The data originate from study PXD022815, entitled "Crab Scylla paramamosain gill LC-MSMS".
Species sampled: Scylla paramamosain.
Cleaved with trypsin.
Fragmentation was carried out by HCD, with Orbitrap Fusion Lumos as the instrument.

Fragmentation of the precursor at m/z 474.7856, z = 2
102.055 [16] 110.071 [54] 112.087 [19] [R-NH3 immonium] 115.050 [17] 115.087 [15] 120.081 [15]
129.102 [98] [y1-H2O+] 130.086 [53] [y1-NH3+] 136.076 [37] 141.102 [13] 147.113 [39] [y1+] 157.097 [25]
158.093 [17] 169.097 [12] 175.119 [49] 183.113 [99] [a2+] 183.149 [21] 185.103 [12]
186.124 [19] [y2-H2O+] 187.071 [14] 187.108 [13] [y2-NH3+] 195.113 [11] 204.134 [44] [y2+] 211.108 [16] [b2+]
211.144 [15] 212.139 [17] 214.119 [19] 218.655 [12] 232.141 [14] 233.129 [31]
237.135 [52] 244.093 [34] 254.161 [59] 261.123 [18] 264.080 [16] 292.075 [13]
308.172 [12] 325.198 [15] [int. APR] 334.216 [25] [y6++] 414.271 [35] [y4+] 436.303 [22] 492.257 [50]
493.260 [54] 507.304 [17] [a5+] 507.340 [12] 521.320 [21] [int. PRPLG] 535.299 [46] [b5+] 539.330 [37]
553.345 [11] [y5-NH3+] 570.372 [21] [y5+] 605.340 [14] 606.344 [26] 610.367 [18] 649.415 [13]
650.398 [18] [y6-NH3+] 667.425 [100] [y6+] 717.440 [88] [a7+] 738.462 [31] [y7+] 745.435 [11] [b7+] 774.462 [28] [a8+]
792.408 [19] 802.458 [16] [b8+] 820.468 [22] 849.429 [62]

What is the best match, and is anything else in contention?
(pyro)-QVAPRPLGK
Posterior probability: 99%